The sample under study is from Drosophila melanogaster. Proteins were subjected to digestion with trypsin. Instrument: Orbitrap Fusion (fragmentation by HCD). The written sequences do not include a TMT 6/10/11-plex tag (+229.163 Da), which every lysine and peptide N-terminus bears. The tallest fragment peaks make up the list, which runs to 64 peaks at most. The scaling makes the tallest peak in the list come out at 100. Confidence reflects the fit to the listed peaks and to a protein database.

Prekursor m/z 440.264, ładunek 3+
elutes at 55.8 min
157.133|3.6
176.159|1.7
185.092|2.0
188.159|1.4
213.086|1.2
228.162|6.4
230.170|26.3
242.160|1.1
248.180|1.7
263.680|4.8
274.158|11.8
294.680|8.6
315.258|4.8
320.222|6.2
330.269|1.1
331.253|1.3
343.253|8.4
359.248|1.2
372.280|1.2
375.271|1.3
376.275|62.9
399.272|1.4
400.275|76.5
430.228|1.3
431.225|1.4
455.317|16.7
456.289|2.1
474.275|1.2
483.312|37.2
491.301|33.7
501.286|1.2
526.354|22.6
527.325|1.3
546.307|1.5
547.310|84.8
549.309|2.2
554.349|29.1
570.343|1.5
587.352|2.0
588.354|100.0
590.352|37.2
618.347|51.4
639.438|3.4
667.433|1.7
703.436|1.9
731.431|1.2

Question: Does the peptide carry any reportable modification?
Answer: Yes. Reportable: oxidation on M3.

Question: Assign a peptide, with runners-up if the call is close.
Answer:
1. LGM(+15.99)AIPDK	0.99

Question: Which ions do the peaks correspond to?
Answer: 588.35 (y3), 547.31 (b3), 400.28 (b2), 376.28 (y1), 618.35 (b4), 590.35 (a4), 483.31 (b3-64), 491.30 (y2), 554.35 (b4-64), 230.17 (whole tag), 294.68 (y3^2+), 343.25 (b1), 315.26 (a1), 185.09 (int PD-28), 703.44 (a5), 667.43 (b5-64), 570.34 (y3-18), 359.25 (y1-17), 474.28 (y2-17), 372.28 (a2), 213.09 (int PD), 731.43 (b5)